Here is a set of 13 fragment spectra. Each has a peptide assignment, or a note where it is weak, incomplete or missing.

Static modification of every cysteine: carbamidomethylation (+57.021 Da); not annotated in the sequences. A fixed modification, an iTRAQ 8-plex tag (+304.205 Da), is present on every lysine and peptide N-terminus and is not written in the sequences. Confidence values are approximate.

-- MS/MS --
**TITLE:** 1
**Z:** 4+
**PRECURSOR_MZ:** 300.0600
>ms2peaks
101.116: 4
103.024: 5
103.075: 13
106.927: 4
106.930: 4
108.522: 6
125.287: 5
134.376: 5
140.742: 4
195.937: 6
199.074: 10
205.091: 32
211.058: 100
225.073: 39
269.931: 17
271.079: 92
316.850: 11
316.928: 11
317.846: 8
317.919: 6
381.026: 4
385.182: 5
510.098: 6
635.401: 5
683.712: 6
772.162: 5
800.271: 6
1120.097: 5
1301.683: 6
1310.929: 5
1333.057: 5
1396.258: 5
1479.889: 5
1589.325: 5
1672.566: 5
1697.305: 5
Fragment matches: no ion series assigned
Possible sequences: unknown
Neutral mass: 1196.211 Da

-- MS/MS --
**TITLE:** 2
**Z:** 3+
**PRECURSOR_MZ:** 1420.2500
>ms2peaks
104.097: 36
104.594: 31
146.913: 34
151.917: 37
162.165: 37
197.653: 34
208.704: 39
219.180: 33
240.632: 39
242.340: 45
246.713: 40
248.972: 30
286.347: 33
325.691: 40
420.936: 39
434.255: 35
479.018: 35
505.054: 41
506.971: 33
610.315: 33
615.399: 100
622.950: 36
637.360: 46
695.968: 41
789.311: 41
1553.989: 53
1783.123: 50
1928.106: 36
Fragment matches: no ion series assigned
Possible sequences: unassigned
Neutral mass: 4257.728 Da

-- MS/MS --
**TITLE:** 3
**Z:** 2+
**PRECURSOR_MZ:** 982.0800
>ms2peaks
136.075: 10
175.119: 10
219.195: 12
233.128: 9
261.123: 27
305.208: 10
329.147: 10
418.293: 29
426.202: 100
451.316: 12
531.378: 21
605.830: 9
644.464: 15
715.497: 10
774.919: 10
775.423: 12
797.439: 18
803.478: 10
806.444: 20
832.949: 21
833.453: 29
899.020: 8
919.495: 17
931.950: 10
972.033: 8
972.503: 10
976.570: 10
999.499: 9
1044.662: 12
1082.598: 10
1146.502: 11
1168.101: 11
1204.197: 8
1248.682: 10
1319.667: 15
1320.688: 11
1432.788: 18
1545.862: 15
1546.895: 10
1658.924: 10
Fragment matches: y(1) at 175.119; b(1) at 418.293; b(2) at 531.378; b(3) at 644.464; b(4) at 715.497; y(8) at 919.495; b(7) at 1044.662; y(11) at 1248.682; y(13) at 1432.788; y(14) at 1545.862
Possible sequences: {"LILATIDGQIFALDR": "very likely, 85%"}
PTMs: only the fixed ones
Elemental formula: C83[13C]7H151N22[15N]O25
Precursor error: -0.1 ppm
Neutral mass: 1962.145 Da
Stretches of unproven order: T5-D7, G8-D14

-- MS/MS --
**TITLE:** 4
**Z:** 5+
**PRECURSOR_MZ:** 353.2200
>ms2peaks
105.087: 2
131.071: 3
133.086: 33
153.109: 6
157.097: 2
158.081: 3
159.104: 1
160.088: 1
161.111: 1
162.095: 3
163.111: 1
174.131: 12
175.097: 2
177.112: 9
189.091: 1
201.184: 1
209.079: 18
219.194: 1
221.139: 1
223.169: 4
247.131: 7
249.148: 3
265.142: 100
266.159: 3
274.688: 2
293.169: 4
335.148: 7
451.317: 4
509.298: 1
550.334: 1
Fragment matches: no ion series assigned
Possible sequences: unknown
Neutral mass: 1761.064 Da

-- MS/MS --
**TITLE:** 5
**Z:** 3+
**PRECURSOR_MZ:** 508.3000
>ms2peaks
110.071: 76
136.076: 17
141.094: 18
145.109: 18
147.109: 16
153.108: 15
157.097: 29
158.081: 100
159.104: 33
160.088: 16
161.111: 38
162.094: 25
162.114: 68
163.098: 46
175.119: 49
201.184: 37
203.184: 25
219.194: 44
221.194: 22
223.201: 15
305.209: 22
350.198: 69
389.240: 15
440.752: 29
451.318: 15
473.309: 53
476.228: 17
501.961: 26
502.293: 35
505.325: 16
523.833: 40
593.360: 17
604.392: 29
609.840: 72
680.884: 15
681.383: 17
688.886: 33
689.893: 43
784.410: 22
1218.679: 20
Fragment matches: imm Y at 136.076; y(1) at 175.119; precursor-H2O+++ at 502.293; b(5)++ at 593.360
Possible sequences: {"TFAEKYR": "long shot, 35%"}
Neutral mass: 1521.878 Da

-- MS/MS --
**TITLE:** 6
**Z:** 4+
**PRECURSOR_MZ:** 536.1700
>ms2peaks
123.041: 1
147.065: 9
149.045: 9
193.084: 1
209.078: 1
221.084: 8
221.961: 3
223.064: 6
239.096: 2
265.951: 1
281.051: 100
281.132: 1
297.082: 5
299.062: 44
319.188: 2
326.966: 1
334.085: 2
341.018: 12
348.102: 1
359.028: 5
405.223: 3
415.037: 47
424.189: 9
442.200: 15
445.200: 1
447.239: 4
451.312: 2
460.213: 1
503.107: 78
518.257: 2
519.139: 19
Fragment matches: no ion series assigned
Possible sequences: no confident match
Neutral mass: 2140.651 Da

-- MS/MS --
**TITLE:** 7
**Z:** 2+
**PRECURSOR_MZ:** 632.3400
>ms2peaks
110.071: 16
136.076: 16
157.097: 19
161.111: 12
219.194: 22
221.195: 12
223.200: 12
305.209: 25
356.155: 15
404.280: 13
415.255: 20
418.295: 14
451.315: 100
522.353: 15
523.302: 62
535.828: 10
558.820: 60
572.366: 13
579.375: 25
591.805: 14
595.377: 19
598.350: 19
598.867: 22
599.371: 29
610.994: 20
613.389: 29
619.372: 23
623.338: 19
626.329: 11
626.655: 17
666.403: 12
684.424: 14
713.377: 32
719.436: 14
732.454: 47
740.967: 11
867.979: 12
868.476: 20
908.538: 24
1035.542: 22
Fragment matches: no ion series assigned
Possible sequences: unidentified
Neutral mass: 1262.665 Da

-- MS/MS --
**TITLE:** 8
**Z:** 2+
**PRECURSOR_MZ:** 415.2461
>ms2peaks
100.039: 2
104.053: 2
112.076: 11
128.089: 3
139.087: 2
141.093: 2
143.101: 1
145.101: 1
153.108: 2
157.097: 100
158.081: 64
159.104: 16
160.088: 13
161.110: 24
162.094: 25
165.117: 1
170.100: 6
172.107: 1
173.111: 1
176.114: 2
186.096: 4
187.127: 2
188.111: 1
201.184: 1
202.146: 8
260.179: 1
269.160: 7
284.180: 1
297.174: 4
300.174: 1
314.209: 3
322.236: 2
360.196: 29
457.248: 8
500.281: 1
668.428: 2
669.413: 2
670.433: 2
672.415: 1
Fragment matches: no ion series assigned
Possible sequences: none found
Neutral mass: 828.478 Da

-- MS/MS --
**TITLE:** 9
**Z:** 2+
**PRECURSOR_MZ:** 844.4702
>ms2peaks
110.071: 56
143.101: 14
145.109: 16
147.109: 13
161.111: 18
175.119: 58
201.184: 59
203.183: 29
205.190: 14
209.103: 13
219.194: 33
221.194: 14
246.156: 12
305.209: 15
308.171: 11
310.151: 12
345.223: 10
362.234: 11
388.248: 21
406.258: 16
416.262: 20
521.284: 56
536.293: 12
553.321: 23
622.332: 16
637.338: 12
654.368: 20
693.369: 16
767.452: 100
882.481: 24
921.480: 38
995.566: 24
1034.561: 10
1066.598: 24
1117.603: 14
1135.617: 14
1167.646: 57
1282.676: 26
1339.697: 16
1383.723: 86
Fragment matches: no ion series assigned
Possible sequences: unknown
Neutral mass: 1686.926 Da

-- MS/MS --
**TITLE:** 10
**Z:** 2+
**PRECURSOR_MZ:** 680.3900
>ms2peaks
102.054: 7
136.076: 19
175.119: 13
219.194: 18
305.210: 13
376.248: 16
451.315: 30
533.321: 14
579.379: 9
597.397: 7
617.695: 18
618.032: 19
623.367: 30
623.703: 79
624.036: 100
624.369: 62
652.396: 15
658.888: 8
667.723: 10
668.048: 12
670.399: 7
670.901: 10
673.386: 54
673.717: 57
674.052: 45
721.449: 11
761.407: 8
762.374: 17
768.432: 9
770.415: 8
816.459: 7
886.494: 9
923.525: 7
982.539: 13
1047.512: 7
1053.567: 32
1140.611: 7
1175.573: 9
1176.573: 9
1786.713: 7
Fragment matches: no ion series assigned
Possible sequences: unassigned
Neutral mass: 1358.765 Da

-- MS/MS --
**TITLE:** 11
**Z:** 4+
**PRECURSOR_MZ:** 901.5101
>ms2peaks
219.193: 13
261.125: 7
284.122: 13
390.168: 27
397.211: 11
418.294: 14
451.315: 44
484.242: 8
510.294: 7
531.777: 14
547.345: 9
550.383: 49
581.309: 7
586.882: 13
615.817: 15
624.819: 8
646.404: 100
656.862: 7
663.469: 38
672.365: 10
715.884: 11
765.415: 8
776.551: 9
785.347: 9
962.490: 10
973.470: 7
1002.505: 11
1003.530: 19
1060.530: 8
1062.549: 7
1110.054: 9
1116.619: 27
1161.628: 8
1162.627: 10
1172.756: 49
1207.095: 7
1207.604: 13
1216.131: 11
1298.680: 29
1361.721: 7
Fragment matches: PAD internal at 284.122; y(1) at 451.315; PADLL internal at 510.294; b(2) at 547.345; y(2) at 550.383; y(8)++ at 586.882; b(3) at 646.404; y(3) at 663.469; y(4) at 776.551; b(7) at 1062.549; b(8) at 1161.628; b(8) iso1 at 1162.627; y(8) at 1172.756; b(10) at 1361.721
Possible sequences: {"ELVPGDM(+15.99)VSLSVAQDGTPTNVPADLLLVK": "very likely, 90%"}
PTMs: oxidation on M7
Elemental formula: C145[13C]14H268N38[15N]2O51S
Precursor error: +10.4 ppm
Neutral mass: 3602.011 Da
Stretches of unproven order: E1-L2, P4-M7, S9-L10, S11-V21, P22-L25

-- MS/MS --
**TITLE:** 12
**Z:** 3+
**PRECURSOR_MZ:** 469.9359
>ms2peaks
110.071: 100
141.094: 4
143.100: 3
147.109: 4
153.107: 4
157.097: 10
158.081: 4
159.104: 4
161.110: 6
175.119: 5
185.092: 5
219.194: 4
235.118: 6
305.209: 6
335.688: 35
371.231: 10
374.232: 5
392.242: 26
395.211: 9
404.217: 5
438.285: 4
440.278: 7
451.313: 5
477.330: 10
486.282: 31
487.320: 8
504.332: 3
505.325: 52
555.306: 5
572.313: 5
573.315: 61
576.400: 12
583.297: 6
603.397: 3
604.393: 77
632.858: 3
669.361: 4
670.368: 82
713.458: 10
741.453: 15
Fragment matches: no ion series assigned
Possible sequences: no confident match
Neutral mass: 1406.786 Da

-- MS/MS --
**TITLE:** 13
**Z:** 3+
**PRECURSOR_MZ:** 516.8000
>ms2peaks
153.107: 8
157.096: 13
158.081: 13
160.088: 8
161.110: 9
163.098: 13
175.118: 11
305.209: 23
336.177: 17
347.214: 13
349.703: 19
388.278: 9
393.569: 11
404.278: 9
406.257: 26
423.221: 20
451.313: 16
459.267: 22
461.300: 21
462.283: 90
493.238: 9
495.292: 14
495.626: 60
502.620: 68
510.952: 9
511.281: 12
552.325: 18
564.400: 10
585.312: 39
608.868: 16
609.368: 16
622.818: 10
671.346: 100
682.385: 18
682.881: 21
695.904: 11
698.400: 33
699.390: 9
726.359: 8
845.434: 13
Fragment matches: no ion series assigned
Possible sequences: unidentified
Neutral mass: 1547.378 Da

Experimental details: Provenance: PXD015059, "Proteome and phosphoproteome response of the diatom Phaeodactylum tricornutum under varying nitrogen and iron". The specimen is from Phaeodactylum tricornutum. The enzyme used for digestion was trypsin. The mass spectrometer was LTQ Orbitrap Velos.